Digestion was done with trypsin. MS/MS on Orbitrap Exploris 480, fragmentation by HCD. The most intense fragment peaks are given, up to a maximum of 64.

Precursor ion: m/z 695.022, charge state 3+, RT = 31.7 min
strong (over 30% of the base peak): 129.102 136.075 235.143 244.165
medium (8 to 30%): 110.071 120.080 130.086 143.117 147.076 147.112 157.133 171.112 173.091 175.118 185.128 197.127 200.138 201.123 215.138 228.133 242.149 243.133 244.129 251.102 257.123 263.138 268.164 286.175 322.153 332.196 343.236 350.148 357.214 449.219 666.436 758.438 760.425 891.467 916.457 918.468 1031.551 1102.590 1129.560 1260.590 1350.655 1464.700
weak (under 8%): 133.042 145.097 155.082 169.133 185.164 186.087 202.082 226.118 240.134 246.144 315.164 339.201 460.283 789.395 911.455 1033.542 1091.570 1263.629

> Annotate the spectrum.
y1 +K (147.112) | y3 +GQ (332.196) | y4 +K (460.283) | y7 +NSV (760.425) | y8 +M (891.467) | y10 +TV (1091.570) | y12 +GD (1263.629) | y13 +S (1350.655) | y14 +N (1464.700) | y15²⁺ +L (789.395) | b2 +VY (263.138) | y1-H2O (129.102) | y1-NH3 (130.086) | y3-NH3 (315.164) | a2 (235.143) | SGV-H2O internal (226.118) | SGV internal (244.129) | imm. Y (136.075)

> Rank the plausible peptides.
VYSGVLNSGDTVMNSVKGQK
How sure: almost certain